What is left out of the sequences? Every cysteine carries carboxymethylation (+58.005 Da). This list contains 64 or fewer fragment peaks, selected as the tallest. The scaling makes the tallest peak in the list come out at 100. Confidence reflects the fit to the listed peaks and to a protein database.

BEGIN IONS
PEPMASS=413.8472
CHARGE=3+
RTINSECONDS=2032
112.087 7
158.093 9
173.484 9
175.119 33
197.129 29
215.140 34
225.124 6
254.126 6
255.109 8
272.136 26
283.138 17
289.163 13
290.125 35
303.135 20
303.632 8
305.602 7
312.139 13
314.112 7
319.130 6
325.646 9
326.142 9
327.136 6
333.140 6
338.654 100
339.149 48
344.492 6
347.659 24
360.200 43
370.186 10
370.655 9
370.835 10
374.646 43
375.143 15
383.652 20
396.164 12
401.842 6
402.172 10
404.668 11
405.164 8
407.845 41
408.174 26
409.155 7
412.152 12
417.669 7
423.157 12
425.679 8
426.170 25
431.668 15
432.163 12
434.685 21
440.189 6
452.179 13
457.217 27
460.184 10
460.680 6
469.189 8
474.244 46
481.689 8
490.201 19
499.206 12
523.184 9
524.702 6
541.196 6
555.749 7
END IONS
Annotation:
175.119 y1 +R
289.163 y2 +N
360.200 y3 +A
474.244 y4 +N
314.112 y5^2 +D(ca)
370.655 y6^2 +L
434.685 y8^2 +GA
290.125 y8^3
499.206 y9^2 +E
333.140 y9^3
555.749 y10^2 +L
370.835 y10^3
158.093 y1-17
272.136 y2-17
457.217 y4-17
305.602 y5-17^2
425.679 y8-18^2
426.170 y8-17^2
490.201 y9-18^2
225.124 b2-18
215.140 a2
407.845 p-18^3
408.174 p-17^3
112.087 immonium R-17
Candidates:
1. ELEGALDNANR + a calcium ion in place of two protons (+37.947 Da) (site open) (0.90)
Neutral mass: 1238.520 Da

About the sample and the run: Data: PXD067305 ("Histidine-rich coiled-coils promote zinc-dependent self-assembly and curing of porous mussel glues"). The biological material was derived from Mytilus edulis. The protease here was trypsin. Data were collected on Orbitrap Fusion.